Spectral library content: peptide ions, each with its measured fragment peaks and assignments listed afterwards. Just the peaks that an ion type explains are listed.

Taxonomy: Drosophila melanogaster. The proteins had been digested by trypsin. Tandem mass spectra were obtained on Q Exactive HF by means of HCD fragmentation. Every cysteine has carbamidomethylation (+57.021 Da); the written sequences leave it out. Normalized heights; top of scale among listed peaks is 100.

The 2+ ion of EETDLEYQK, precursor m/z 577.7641
[84.045, 93] immonium E-H2O
[84.081, 40] immonium K-NH3
[86.097, 55] immonium L/I
[102.055, 42] a1
[129.103, 54] y1-H2O
[130.087, 47] y1-NH3
[136.076, 37] immonium Y
[147.113, 92] y1
[217.082, 63] internal TD
[231.098, 88] a2
[241.082, 76] b2-H2O
[243.134, 22] internal LE
[257.161, 36] y2-H2O
[258.144, 65] y2-NH3
[259.093, 31] b2
[275.171, 47] y2
[292.129, 38] internal YQ
[342.130, 29] b3-H2O
[358.161, 20] internal DLE
[438.236, 100] y3
[457.158, 67] b4-H2O
[549.268, 37] y4-H2O
[567.278, 95] y4
[680.363, 95] y5
[795.387, 60] y6
[896.438, 77] y7
Conf.: 0.99